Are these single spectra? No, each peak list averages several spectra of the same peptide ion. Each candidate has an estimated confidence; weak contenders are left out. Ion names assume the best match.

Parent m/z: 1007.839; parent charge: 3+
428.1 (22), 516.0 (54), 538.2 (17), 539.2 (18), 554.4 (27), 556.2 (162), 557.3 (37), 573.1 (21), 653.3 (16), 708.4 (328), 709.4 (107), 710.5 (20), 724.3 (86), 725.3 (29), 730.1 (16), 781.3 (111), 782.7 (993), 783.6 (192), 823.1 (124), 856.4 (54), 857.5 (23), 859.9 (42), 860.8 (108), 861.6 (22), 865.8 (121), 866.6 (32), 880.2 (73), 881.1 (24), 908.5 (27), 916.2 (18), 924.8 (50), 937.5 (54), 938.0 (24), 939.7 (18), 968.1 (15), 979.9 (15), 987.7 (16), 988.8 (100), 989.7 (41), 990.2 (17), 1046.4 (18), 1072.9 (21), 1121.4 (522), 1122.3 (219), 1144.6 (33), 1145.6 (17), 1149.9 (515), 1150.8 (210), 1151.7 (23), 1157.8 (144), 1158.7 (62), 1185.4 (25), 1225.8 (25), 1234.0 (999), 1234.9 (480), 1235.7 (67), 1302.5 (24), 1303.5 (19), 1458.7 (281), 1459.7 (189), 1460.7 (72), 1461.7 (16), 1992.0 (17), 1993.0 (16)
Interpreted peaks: 428.1 [b4] | 516.0 [y10++] | 554.4 [y5] | 556.2 [b5] | 557.3 [b5 13C] | 653.3 [b6] | 708.4 [y7] | 709.4 [y7 13C] | 724.3 [b7] | 725.3 [b7 13C] | 781.3 [b8] | 782.7 [y16++] | 823.1 [y25+++] | 860.8 [y17++] | 865.8 [y26+++] | 924.8 [y18++] | 988.8 [y19++] | 1121.4 [y22++] | 1144.6 [y12] | 1145.6 [y12 13C] | 1149.9 [y23++] | 1157.8 [b23++] | 1185.4 [y24++] | 1234.0 [y25++] | 1302.5 [b13] | 1303.5 [b13 13C] | 1458.7 [b14] | 1459.7 [b14 13C] | 1992.0 [b20] | 1993.0 [b20 13C]
Potential peptides: {"Q[-17.0265]TSQQPAGPPAQQRPPPQGGPPQPGPGPQR": 0.99}
Modifications: cyclisation to pyroglutamate on Q1
Chemical formula: C130H201N43O41
Bonds covered: 13 of 29
Protein match: Synapsin-1 (Syn1, P09951)
Protein's organism: Rattus norvegicus
Residues the ladder does not order: Q1-Q4, P9-A11, P15-Q18, P21-Q23, P24-G25, P26-R30

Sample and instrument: Sample from Rattus norvegicus. Fragmentation = CID. MS2 resolution: low (0.5 m/z tolerance).